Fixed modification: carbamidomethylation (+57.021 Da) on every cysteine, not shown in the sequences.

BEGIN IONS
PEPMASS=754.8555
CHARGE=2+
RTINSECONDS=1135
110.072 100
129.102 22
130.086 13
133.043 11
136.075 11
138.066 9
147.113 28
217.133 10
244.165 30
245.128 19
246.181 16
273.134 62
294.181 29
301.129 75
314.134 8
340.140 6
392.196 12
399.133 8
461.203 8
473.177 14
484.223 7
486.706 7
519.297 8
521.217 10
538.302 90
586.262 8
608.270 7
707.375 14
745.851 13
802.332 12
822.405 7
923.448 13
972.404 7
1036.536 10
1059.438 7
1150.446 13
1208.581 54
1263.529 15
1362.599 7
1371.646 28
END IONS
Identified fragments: 147.113: y1; 246.181: y2; 519.297: y4; 707.375: y6; 822.405: y7; 923.448: y8; 1036.536: y9; 1208.581: y11; 1371.646: y12; 301.129: b2; 473.177: b4; 586.262: b5; 802.332: b7; 1150.446: b10; 1263.529: b11; 1362.599: b12; 129.102: y1-H2O; 130.086: y1-NH3; 340.140: b3-H2O; 972.404: b9-H2O; 486.706: b9-H2O^2+; 273.134: a2; 745.851: prec-H2O^2+; 110.072: immonium H; 133.043: immonium C(cam); 136.075: immonium Y
Plausible peptides:
  HYGDLTDSTCLVK | 99%
Modified residues: only the fixed ones
Calculated mass: 1507.6977 Da
Error: -0.8 ppm
Share of listed intensity explained: 69%
Protein's organism: Homo sapiens

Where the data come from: Species sampled: Homo sapiens. Sample conditions: run type: fraction series; strain: Hep3B; material: cells; health: hepatocellular carcinoma; method: Q Exactive, data-dependent LC-MS/MS; fraction: fraction 24. Fragmentation method: HCD.